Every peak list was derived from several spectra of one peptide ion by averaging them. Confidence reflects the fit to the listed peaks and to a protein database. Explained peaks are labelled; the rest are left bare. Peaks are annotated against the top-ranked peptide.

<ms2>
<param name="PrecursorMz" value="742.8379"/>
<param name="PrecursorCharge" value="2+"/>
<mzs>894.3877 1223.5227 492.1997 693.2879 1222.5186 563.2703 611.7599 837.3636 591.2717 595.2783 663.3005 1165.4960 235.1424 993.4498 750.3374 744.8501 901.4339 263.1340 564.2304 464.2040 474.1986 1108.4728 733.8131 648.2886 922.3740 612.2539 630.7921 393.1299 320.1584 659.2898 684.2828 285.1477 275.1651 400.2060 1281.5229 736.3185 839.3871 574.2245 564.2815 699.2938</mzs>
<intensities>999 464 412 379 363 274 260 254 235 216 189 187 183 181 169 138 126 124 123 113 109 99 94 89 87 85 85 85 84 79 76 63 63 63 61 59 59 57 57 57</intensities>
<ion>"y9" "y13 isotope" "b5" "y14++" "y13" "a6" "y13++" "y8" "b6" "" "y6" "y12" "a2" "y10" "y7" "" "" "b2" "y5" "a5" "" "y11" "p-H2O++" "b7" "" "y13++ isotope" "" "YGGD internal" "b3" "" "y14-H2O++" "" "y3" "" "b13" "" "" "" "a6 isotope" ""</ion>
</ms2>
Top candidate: VYGGDVGSSVC[+57.0215]EAGK - 99%
Formula: C61H97N17O24S | Stretches of unproven order: C11-E12, G14-K15

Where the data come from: In terms of species, the sample is from Zea mays. Fragmentation was carried out by CID.